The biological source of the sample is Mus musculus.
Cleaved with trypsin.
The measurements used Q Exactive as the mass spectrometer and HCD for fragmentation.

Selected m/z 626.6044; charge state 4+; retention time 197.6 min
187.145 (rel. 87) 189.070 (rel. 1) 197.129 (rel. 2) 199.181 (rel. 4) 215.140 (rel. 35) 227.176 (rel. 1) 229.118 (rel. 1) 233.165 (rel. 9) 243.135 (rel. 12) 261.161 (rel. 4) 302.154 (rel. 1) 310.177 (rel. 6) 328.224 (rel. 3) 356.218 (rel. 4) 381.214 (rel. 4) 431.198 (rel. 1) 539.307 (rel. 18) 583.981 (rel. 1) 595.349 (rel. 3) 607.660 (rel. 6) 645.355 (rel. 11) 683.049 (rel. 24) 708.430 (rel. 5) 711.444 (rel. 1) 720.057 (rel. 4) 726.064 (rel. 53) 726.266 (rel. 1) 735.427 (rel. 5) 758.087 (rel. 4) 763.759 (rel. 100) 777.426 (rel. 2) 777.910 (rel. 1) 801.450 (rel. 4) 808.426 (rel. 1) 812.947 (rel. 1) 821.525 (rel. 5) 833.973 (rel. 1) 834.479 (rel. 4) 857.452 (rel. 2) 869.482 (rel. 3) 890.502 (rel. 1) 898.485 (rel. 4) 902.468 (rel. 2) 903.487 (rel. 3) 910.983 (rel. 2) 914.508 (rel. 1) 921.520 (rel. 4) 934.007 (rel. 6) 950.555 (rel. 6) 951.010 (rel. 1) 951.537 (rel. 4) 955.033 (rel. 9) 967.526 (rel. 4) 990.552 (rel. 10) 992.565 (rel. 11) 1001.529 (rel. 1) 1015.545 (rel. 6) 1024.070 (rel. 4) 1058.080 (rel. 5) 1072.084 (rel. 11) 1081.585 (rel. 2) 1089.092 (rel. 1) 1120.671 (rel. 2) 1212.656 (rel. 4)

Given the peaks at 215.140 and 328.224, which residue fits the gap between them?
The spacing of 113.084 matches leucine or isoleucine (L/I), whose residue mass is 113.084.

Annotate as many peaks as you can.
310.177 (y_2 +YK) | 381.214 (y_3 +A) | 808.426 (y_7) | 539.307 (y_9(2+) +IR) | 583.981 (y_15(3+)) | 910.983 (y_16(2+) +A) | 607.660 (y_16(3+)) | 967.526 (y_17(2+) +L) | 645.355 (y_17(3+)) | 1024.070 (y_18(2+) +I) | 683.049 (y_18(3+)) | 726.064 (y_19(3+) +E) | 763.759 (y_20(3+) +I) | 801.450 (y_21(3+) +L) | 215.140 (b_2 +TL) | 328.224 (b_3 +I) | 902.468 (y_16-NH3(2+)) | 197.129 (b_2-H2O) | 187.145 (a_2) | 199.181 (int(LI-CO)) | 227.176 (int(LI)) | 243.135 (int(IE)) | 356.218 (int(LIE))

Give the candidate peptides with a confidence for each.
TLIEILATRTNAEIRAINEAYK, probability 99%

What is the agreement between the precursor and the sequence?
Error in ppm: +3.2 (calculated m/z 626.6024).